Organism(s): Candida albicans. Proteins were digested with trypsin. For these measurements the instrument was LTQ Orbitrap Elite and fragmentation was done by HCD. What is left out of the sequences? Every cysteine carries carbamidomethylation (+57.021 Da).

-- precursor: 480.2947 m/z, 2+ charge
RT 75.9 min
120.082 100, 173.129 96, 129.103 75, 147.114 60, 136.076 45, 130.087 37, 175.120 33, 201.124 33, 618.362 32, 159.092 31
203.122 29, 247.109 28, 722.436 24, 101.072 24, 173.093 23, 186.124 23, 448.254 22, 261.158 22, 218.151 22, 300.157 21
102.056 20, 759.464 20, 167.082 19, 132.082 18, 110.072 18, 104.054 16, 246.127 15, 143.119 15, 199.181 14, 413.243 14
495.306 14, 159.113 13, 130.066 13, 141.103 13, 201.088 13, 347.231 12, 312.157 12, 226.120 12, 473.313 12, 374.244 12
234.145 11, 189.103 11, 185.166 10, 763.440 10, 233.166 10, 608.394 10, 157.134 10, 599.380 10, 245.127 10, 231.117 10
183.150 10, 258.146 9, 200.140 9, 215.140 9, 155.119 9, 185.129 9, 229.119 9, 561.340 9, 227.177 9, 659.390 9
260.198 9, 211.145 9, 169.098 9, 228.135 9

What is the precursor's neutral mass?
The value is 958.575 Da, the product of (m/z − 1.00728) and 2.

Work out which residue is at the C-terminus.
That is lysine (K).

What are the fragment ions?
y1-H2O 129.103 | y1-NH3 130.087 | y1 147.114 | a2 173.129 | b2 201.124 | y2 234.145 | int. ALD 300.157 | y3 347.231 | int. ALDI 413.243 | y7 759.464

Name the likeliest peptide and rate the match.
1. TVALDIISK: 98%

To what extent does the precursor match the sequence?
Calculation gives m/z 480.2922, hence an error of +5.2 ppm.

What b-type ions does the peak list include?
b2.